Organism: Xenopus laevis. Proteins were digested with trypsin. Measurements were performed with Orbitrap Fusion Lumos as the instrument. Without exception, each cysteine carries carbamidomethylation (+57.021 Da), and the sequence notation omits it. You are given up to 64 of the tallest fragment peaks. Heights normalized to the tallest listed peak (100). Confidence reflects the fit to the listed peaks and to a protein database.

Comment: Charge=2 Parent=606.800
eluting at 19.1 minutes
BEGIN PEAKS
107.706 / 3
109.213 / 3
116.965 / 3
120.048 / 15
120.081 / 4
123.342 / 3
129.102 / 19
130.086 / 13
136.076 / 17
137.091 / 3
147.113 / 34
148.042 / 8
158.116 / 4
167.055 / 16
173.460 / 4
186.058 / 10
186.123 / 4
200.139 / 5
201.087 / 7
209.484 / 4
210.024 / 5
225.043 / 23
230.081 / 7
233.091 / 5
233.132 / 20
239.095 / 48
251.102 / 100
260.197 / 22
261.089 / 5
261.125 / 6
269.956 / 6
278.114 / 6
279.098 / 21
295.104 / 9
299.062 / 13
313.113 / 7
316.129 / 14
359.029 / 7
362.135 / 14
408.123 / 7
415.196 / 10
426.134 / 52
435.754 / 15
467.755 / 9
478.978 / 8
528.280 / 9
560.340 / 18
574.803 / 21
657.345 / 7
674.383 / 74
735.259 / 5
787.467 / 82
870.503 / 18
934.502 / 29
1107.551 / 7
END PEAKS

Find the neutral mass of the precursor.
The neutral mass is 1211.585 Da, from (m/z − 1.00728) × 2.

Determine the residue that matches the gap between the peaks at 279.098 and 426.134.
The spacing of 147.036 matches methionine (M) with oxidation, whose residue mass is 147.035.

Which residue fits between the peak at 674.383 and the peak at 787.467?
That is a gap of 113.084, so it matches leucine or isoleucine (L/I) (residue mass 113.084).

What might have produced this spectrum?
DYM[+15.9949]INSNVIK
Reliability: 99%

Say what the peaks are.
* 129.102 = y1-H2O
* 130.086 = y1-NH3
* 136.076 = immonium Y
* 147.113 = y1
* 233.132 = int. M[+15.9949]I-CO
* 251.102 = a2
* 260.197 = y2
* 261.089 = b2-H2O
* 261.125 = int. M[+15.9949]I
* 279.098 = b2
* 362.135 = b3-CH4SO
* 408.123 = b3-H2O
* 415.196 = int. NSNV
* 426.134 = b3
* 435.754 = y8-CH4SO++
* 467.755 = y8++
* 560.340 = y5
* 574.803 = parent-CH4SO++
* 674.383 = y6
* 787.467 = y7
* 870.503 = y8-CH4SO
* 934.502 = y8

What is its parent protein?
Upk1b-prov protein (upk1a.S, Q6DDY2), residues 112 to 121 (shared; other genes: 2).

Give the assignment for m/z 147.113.
Identity of m/z 147.113: y1 - the last residue (K), charge 1+.